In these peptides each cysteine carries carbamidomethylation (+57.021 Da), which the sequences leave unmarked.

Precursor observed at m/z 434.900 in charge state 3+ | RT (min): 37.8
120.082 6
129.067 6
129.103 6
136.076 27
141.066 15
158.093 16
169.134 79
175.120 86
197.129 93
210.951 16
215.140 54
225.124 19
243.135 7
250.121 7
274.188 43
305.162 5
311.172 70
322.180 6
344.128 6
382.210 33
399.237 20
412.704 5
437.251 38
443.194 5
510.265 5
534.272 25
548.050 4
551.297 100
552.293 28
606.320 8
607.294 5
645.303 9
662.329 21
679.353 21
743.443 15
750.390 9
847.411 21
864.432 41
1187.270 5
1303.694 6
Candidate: ELPVNAQNYVR (confidence 99%)
Theoretical neutral mass: 1301.6728 Da; Bonds covered: 8 of 10; Protein: Adenylosuccinate synthetase isozyme 2 (ADSS2, P30520)
Peak annotations: {"Y immonium": 136.076, "y(1)-NH3": 158.093, "int PV-CO": 169.134, "y(1)": 175.120, "int PV": 197.129, "a(2)": 215.140, "b(2)-H2O": 225.124, "b(2)": 243.135, "y(2)": 274.188, "int PVN": 311.172, "b(3)-H2O": 322.180, "int PVNA": 382.210, "y(3)": 437.251, "int PVNAQ": 510.265, "y(4)-NH3": 534.272, "y(4)": 551.297, "b(6)-H2O": 606.320, "y(5)-NH3": 662.329, "y(5)": 679.353, "y(6)": 750.390, "y(7)-NH3": 847.411, "y(7)": 864.432}

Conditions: The sample is from Homo sapiens. Digestion enzyme: trypsin. Precursor fragmentation: HCD.